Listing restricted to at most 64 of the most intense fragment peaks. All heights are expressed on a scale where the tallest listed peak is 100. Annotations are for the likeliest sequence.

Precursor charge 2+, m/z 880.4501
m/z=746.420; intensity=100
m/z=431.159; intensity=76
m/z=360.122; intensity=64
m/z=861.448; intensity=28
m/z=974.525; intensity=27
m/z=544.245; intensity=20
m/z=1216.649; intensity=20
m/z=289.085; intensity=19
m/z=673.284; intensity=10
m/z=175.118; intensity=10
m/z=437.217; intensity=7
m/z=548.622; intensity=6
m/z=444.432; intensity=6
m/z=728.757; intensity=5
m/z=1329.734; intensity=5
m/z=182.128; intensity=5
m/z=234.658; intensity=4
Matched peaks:
175.118: y1 +R
437.217: y3 +FD
746.420: y6 +PLV
861.448: y7 +D
974.525: y8 +L
1216.649: y10 +EI
1329.734: y11 +L
289.085: b2 +[Acetyl]-MD
360.122: b3 +A
431.159: b4 +A
544.245: b5 +L
673.284: b6 +E
ID: [Acetyl]-MDAALEILDPLVFDR (0.99)
Mass error: -0.3 ppm
Intensity explained: 94%
Protein match: Fatty acid hydroxylase domain-containing protein (BJF96_g2611, A0A2J8E0H2)
Organism: Verticillium dahliae
Measured neutral mass: 1758.886 Da
Order taken from the database: M1-D2, P10-V12, F13-D14

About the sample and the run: The sample originates from Verticillium dahliae JR2. Experimental condition: strain: JR2; material: mycelium; medium: potato dextrose medium; time: 72 h growth; extract: GFP-Trap affinity pull-down. Protease used: trypsin. Tandem mass spectra were obtained on Q Exactive HF. Fragment m/z values are singly charged equivalents where a charge could be assigned, and as recorded otherwise.